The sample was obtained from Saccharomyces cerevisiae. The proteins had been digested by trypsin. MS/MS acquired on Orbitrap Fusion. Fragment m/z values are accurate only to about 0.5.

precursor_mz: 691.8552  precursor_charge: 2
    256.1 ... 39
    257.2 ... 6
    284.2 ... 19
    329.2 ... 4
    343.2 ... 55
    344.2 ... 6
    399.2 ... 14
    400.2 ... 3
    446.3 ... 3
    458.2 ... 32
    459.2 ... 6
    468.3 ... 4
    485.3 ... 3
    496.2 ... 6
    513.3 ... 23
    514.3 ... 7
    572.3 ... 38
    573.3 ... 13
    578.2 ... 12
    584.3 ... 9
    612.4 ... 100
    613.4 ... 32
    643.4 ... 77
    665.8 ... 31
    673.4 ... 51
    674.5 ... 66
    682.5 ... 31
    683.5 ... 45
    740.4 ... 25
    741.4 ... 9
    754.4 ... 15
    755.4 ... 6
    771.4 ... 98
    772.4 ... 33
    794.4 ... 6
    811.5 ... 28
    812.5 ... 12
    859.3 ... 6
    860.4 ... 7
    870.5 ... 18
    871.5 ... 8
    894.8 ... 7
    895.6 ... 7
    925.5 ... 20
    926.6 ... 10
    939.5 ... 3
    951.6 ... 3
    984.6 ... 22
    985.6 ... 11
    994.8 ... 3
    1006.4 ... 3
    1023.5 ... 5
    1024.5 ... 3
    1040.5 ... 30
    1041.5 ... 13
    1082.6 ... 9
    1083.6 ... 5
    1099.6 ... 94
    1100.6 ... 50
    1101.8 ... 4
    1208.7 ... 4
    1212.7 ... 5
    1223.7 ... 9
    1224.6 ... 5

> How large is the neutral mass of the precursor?
The calculation (m/z − 1.00728) × 2 returns 1381.696 Da.

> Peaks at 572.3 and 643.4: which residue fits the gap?
The gap comes to 71.1. The residue that fits is alanine (A), residue mass 71.0.

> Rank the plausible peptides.
1. [Carbamidomethyl]-LLDNVQANDPAR (fairly confident, 85%)

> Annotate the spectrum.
[(256.1, "a2+"), (284.2, "b2+"), (343.2, "y3+"), (399.2, "b3+"), (400.2, "b3+ M+1"), (458.2, "y4+"), (459.2, "y4+ M+1"), (485.3, "a4+"), (496.2, "b4-NH3+"), (513.3, "b4+"), (514.3, "b4+ M+1"), (572.3, "y5+"), (573.3, "y5+ M+1"), (584.3, "a5+"), (612.4, "b5+"), (613.4, "b5+ M+1"), (643.4, "y6+"), (740.4, "b6+"), (741.4, "b6+ M+1"), (754.4, "y7-NH3+"), (755.4, "y7-NH3+ M+1"), (771.4, "y7+"), (772.4, "y7+ M+1"), (794.4, "b7-NH3+"), (811.5, "b7+"), (812.5, "b7+ M+1"), (870.5, "y8+"), (871.5, "y8+ M+1"), (925.5, "b8+"), (926.6, "b8+ M+1"), (984.6, "y9+"), (985.6, "y9+ M+1"), (1023.5, "b9-NH3+"), (1024.5, "b9-NH3+ M+1"), (1040.5, "b9+"), (1041.5, "b9+ M+1"), (1082.6, "y10-NH3+"), (1083.6, "y10-NH3+ M+1"), (1099.6, "y10+"), (1100.6, "y10+ M+1"), (1208.7, "b11+"), (1212.7, "y11+")]

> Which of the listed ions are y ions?
y3, y4, y5, y6, y7, y8, y9, y10 and y11.

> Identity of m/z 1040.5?
Peak m/z 1040.5 -> b9+: the first 9 residues (LLDNVQAND), charge 1+.